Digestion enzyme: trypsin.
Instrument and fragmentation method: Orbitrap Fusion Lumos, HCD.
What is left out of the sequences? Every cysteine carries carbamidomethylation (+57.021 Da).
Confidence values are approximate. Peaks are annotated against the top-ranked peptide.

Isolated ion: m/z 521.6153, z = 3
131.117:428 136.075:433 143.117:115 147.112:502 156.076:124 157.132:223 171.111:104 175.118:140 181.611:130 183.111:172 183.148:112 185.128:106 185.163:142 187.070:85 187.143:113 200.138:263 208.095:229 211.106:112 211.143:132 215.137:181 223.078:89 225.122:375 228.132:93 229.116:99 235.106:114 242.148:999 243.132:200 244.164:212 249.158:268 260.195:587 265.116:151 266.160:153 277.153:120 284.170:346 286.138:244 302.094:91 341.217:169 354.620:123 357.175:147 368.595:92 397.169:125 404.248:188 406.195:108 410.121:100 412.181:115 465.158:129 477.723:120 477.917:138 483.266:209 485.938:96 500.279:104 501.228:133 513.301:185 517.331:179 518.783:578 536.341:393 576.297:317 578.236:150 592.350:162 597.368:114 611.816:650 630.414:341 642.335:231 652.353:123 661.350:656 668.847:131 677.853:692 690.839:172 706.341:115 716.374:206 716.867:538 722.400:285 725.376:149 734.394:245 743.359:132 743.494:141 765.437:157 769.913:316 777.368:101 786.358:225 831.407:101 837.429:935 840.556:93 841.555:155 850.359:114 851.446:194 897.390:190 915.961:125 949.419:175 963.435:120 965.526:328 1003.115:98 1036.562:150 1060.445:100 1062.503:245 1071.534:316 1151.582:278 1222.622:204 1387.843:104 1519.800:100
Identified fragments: 136.075 is Imm-Y, 143.117 is VA-CO internal, 147.112 is y(1), 171.111 is VA internal, 187.070 is AD internal, 187.143 is y(3)²⁺, 200.138 is AK internal, 225.122 is b(2)-NH3, 228.132 is QV internal, 242.148 is b(2), 249.158 is YL-CO internal, 260.195 is y(2), 277.153 is YL internal, 286.138 is VAD internal, 302.094 is DAD internal, 341.217 is b(3), 357.175 is VADA internal, 465.158 is DADY internal, 483.266 is y(8)²⁺, 518.783 is y(9)²⁺, 536.341 is y(4), 576.297 is y(10)²⁺, 611.816 is y(11)²⁺, 661.350 is y(12)²⁺, 716.374 is y(13)-H2O²⁺, 716.867 is y(13)-NH3²⁺, 722.400 is y(6), 725.376 is y(13)²⁺, 837.429 is y(7), 965.526 is y(8), 1036.562 is y(9), 1151.582 is y(10), 1222.622 is y(11)
Rank 1: LQVADAKDADYLIK
Chance of being right: 99%
Also possible: n/a
Modifications: none | Elemental formula: C70H115N17O23 | Calculated monoisotopic mass: 1561.8352 Da | Bond coverage: 12 of 13 | Precursor neutral mass: 1561.824 Da | Order taken from the database: A9-D10